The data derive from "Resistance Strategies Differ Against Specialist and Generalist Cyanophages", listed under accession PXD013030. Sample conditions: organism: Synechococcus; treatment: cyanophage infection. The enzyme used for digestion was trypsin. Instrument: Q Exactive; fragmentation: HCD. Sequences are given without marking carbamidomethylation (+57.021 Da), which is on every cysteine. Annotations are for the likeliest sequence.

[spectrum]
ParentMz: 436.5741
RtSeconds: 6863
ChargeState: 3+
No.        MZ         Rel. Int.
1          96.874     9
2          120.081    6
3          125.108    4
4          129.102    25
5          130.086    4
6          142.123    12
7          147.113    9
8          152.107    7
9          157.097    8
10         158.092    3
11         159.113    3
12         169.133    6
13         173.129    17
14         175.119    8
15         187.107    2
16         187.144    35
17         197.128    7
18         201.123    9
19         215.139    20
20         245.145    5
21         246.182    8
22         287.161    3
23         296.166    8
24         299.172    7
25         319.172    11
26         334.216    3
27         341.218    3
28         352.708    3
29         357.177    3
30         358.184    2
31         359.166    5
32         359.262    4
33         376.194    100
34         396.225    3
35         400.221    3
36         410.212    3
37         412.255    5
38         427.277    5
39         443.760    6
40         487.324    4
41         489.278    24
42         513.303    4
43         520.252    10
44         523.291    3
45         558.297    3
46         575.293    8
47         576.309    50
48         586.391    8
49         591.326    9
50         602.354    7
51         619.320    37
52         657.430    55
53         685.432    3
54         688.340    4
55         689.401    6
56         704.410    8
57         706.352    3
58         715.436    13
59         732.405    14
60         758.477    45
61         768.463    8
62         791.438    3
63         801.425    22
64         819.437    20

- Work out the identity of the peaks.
  F immonium	120.081
y1-NH3+	158.092
internal TV-CO	173.129
y1+	175.119
internal TV	201.123
y5++	245.145
y3+	319.172
y4-H2O+	358.184
y4-NH3+	359.166
y4+	376.194
y5+	489.278
b4+	520.252
y6-H2O+	558.297
y6+	576.309
a5+	591.326
b5+	619.320
y7+	689.401
a6+	704.410
b6+	732.405
a7+	791.438
b7-H2O+	801.425
b7+	819.437

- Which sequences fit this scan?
  * FRDTVLSLGGSR (99%)

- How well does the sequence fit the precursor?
  Theory gives m/z 436.5737; the error is then +0.9 ppm.

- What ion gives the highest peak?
  For m/z 376.194, the assignment is y4+: the last 4 residues (GGSR), charge 1+.

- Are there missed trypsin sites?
  Number missed: 1, directly after R2.